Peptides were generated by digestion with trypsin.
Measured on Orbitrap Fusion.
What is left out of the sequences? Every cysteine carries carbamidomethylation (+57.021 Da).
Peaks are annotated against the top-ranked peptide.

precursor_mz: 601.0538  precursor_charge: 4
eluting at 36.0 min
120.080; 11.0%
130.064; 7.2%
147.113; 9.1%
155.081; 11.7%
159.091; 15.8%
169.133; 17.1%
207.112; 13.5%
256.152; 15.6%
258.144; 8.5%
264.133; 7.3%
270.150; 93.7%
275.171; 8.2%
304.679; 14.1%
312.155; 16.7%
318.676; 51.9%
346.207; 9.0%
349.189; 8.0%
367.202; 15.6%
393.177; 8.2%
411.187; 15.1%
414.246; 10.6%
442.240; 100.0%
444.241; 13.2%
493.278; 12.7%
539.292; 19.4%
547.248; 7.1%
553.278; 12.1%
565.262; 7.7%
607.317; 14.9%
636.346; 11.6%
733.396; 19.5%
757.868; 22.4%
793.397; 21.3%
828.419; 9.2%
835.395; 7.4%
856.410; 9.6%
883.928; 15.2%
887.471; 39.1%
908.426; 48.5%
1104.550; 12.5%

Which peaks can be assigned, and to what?
442.240 b4
270.150 b5^2
318.676 b6^2
908.426 y7
887.471 b9
757.868 y13^2
793.397 y6
733.396 b7
539.292 b5
312.155 int. PVD
159.091 imm(W)
367.202 b7^2
411.187 int. PPSE
607.317 y5
444.241 b9^2
493.278 y4
1104.550 y9
155.081 int. PG
636.346 b6
120.080 imm(F)
414.246 a4
147.113 y1
346.207 y3
258.144 y2-17
275.171 y2
349.189 int. PPPG
565.262 int. PGPPSE

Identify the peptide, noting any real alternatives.
ERGVPPPPGPPSEPVDWNFAQK (0.99)

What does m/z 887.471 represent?
m/z 887.471 corresponds to b9, i.e. the first 9 residues (ERGVPPPPG), charge 1+.